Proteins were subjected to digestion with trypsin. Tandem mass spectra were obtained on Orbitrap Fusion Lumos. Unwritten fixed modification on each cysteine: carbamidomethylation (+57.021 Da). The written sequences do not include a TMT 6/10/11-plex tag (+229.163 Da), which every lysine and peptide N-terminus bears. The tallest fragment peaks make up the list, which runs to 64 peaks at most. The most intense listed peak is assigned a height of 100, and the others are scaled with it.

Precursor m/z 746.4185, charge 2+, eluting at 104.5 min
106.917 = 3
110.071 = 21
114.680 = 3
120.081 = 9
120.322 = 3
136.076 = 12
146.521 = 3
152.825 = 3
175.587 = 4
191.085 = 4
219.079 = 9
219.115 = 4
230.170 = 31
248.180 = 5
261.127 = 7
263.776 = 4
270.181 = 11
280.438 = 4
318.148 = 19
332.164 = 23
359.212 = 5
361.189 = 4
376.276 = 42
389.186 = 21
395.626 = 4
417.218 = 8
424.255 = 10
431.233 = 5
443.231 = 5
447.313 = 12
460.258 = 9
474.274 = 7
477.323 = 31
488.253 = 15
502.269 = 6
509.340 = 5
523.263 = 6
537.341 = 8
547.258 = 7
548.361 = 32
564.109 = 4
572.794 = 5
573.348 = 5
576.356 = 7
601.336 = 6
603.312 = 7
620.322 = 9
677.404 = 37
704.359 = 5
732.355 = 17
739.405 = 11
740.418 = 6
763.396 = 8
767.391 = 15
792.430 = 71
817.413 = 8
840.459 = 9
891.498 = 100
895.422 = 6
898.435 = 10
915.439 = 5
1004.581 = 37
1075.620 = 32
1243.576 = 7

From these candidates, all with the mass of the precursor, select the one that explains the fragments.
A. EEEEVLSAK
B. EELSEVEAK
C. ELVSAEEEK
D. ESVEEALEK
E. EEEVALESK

Option B.

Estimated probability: 0.99
Peak identities: 230.17 [tag ion], 359.21 [b1], 376.28 [y1], 447.31 [y2], 460.26 [a2], 488.25 [b2], 573.35 [a3], 576.36 [y3], 601.34 [b3], 817.41 [b5], 891.50 [y6], 1004.58 [y7]